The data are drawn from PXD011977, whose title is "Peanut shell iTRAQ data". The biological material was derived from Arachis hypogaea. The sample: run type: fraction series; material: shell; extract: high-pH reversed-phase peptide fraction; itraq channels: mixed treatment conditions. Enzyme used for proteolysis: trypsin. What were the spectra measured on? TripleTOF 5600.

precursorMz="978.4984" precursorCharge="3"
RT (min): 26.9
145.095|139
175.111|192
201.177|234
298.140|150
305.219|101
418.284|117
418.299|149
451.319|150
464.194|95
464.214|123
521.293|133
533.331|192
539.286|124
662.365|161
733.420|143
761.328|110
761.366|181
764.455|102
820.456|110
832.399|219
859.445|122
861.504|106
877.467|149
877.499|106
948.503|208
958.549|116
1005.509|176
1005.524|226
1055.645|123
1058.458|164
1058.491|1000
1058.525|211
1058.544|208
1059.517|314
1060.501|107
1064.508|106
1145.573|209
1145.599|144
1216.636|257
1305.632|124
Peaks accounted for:
| m/z | ion |
|---|---|
| 464.214 | y4 |
| 761.328 | y7 |
| 832.399 | y8 |
| 1058.491 | y10 |
| 418.299 | b1 |
| 533.331 | b2 |
| 662.365 | b3 |
| 733.420 | b4 |
| 820.456 | b5 |
| 877.467 | b6 |
| 948.503 | b7 |
| 1005.509 | b8 |
| 859.445 | b6-H2O |
| 1058.544 | b9-H2O |
| 1145.573 | b10-H2O |
| 1216.636 | b11-H2O |
| 298.140 | PEA internal |
Peptide matches:
- [iTRAQ8plex]-IDEASGAGASAAVGDLSVPEAPAESSDR	0.90
Calculated monoisotopic mass: 2932.4205 Da | Matched intensity: 52%